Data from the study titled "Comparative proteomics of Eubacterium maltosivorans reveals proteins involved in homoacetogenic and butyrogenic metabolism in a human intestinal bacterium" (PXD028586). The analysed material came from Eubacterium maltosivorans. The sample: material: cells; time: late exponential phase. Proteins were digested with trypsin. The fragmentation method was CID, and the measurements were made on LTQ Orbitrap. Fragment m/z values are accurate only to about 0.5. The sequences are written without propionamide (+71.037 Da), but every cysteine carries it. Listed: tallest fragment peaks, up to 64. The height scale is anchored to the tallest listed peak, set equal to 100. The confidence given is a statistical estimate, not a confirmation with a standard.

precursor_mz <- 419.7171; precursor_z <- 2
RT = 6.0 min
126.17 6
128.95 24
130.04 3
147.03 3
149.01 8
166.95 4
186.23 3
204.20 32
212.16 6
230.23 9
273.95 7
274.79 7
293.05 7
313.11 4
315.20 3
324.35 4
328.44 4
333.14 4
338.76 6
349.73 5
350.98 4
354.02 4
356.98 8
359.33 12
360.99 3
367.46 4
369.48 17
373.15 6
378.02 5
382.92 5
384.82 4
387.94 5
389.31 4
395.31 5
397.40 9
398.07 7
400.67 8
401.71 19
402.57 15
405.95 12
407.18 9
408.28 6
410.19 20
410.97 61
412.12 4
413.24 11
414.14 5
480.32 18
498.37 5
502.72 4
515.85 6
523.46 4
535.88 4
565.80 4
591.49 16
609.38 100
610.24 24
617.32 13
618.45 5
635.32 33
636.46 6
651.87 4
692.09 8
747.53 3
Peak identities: [(186.23, "y2-H2O"), (204.20, "y2"), (212.16, "b2-H2O"), (230.23, "b2"), (315.20, "y3-H2O"), (359.33, "b3"), (369.48, "y6(2+)"), (410.97, "precursor-H2O(2+)"), (480.32, "y4"), (609.38, "y5"), (610.24, "y5+i"), (617.32, "b5-H2O"), (635.32, "b5"), (636.46, "b5+i")]
Top candidate: TKEFEGK, 0.99
Mods: none | Elemental formula: C37H59N9O13 | Monoisotopic mass: 837.4232 Da | Precursor mass error: -4.3 ppm | Intensity explained: 50% | Backbone bonds with an ion: 4 of 6 | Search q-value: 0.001 | Protein: Uncharacterized protein (CPZ25_007340, A0A4V1GLV9) | Position in protein: 244-250 | Observed mass: 837.420 Da